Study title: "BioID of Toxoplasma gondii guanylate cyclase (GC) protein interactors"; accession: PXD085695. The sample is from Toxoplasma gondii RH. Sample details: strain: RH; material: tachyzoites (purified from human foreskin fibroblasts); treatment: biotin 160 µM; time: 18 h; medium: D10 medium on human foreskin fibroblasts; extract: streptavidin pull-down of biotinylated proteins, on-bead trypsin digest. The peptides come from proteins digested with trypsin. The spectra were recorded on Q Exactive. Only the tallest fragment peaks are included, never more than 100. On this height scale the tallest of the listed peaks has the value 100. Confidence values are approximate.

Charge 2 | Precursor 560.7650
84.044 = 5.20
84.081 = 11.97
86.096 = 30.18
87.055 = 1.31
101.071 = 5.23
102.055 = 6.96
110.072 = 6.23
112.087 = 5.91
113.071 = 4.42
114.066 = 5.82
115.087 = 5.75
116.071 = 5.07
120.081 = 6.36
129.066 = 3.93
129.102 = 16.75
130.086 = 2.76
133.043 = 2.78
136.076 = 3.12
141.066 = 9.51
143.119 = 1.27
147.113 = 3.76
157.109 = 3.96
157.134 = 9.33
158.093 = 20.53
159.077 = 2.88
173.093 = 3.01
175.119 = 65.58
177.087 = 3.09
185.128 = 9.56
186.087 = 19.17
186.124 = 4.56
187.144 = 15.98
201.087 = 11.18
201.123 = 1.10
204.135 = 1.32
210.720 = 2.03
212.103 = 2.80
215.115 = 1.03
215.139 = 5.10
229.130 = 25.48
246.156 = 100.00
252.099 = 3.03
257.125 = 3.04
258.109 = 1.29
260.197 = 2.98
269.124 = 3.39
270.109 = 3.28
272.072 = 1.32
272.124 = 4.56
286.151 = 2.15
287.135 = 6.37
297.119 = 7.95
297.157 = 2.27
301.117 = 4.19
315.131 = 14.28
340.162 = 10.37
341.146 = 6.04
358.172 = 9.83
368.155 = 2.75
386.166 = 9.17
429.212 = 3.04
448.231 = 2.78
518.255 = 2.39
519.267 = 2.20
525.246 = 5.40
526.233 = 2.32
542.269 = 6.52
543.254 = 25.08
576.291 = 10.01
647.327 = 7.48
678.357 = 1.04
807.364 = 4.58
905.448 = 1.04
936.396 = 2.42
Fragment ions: 175.119 is y1, 448.231 is y3, 519.267 is y4, 576.291 is y5, 647.327 is y6, 807.364 is y7, 936.396 is y8, 185.128 is b2, 157.109 is y1-H2O, 158.093 is y1-NH3, 157.134 is a2, 287.135 is int AGAS, 84.044 is imm. E-H2O, 86.096 is imm. L/I, 102.055 is imm. E, 112.087 is imm. R-NH3, 133.043 is imm. C(cam)
Shortlist: {"LAEC(cam)AGASWR": "99%"}
Mods: carbamidomethylation on C4; Precursor error: +2.1 ppm; Explained intensity: 31%; Bonds covered: 7 of 9; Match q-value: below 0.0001